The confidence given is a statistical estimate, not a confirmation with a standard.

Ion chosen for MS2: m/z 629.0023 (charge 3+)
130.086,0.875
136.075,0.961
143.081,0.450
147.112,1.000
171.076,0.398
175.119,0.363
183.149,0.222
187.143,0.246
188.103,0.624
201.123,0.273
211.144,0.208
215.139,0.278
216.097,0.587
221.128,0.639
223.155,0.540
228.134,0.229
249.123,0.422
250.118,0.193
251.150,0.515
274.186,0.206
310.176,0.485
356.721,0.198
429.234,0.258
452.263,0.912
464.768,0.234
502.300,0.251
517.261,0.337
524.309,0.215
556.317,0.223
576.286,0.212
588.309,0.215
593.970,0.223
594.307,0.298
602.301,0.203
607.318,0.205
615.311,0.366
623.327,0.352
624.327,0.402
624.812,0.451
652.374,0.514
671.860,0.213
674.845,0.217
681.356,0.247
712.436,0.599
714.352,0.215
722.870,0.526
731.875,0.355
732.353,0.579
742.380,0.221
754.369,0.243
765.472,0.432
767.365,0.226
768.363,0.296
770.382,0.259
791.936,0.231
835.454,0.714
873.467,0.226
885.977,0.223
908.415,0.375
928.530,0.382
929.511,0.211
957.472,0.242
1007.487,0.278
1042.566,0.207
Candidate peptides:
  NTSSNRPLSPH(+57.02)LTIYK - favoured, 75%
Identified fragments:
130.086,0.875 = y1-NH3
136.075,0.961 = immonium Y
143.081,0.450 = unassigned
147.112,1.000 = y1
171.076,0.398 = unassigned
175.119,0.363 = unassigned
183.149,0.222 = unassigned
187.143,0.246 = unassigned
188.103,0.624 = a2
201.123,0.273 = unassigned
211.144,0.208 = unassigned
215.139,0.278 = unassigned
216.097,0.587 = b2
221.128,0.639 = unassigned
223.155,0.540 = unassigned
228.134,0.229 = unassigned
249.123,0.422 = unassigned
250.118,0.193 = unassigned
251.150,0.515 = unassigned
274.186,0.206 = unassigned
310.176,0.485 = y2
356.721,0.198 = unassigned
429.234,0.258 = unassigned
452.263,0.912 = unassigned
464.768,0.234 = y7++
502.300,0.251 = unassigned
517.261,0.337 = unassigned
524.309,0.215 = y4
556.317,0.223 = y9-NH3++
576.286,0.212 = unassigned
588.309,0.215 = unassigned
593.970,0.223 = unassigned
594.307,0.298 = unassigned
602.301,0.203 = unassigned
607.318,0.205 = unassigned
615.311,0.366 = unassigned
623.327,0.352 = p-NH3+++
624.327,0.402 = unassigned
624.812,0.451 = b11++
652.374,0.514 = unassigned
671.860,0.213 = unassigned
674.845,0.217 = unassigned
681.356,0.247 = b12++
712.436,0.599 = unassigned
714.352,0.215 = unassigned
722.870,0.526 = b13-H2O++
731.875,0.355 = b13++
732.353,0.579 = unassigned
742.380,0.221 = unassigned
754.369,0.243 = unassigned
765.472,0.432 = unassigned
767.365,0.226 = unassigned
768.363,0.296 = unassigned
770.382,0.259 = unassigned
791.936,0.231 = y13++
835.454,0.714 = y14++
873.467,0.226 = unassigned
885.977,0.223 = y15++
908.415,0.375 = unassigned
928.530,0.382 = y7
929.511,0.211 = unassigned
957.472,0.242 = b9
1007.487,0.278 = unassigned
1042.566,0.207 = unassigned

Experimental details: The material is from Mus musculus. Protease for the digest: trypsin. Fragmentation was carried out by HCD, with Q Exactive Plus as the instrument.